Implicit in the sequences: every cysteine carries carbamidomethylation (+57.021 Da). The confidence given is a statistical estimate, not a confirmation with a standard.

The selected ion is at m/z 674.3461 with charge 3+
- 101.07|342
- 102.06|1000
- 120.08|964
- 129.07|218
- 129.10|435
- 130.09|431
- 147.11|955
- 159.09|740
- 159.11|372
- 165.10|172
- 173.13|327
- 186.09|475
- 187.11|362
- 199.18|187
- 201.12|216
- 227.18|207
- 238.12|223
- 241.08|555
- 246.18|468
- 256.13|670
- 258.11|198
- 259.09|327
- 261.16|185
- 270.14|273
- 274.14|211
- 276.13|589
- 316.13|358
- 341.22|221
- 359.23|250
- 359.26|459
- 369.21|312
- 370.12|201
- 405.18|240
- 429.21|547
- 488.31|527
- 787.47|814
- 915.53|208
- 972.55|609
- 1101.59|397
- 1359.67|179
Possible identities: {"VSSIFQEEEGQIWELVK": "very strong, 99%"}
PTMs: none | Mass error: +0.6 ppm | Intensity explained: 88%
Peak annotations:
101.07  imm(Q)
102.06  imm(E)
120.08  imm(F)
129.10  y(1)-H2O
130.09  y(1)-NH3
147.11  y(1)
159.09  imm(W)
159.11  a(2)
173.13  int(SI-CO)
186.09  int(GQ)
187.11  b(2)
201.12  int(SI)
241.08  int(EE-H2O)
246.18  y(2)
256.13  b(3)-H2O
258.11  int(QE)
259.09  int(EE)
261.16  int(IF)
274.14  b(3)
276.13  int(FQ)
316.13  int(WE)
359.26  y(3)
369.21  b(4)-H2O
405.18  int(FQE)
429.21  int(IWE)
488.31  y(4)
787.47  y(6)
915.53  y(7)
972.55  y(8)
1101.59  y(9)
1359.67  y(11)

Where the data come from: The sample under study is from Mus musculus. Experimental condition: strain: mHippoE-2; material: hippocampal cell line lysate; extract: RNA pulldown, streptavidin-agarose, biotin elution. Cleavage enzyme: trypsin. These spectra were measured on Q Exactive HF.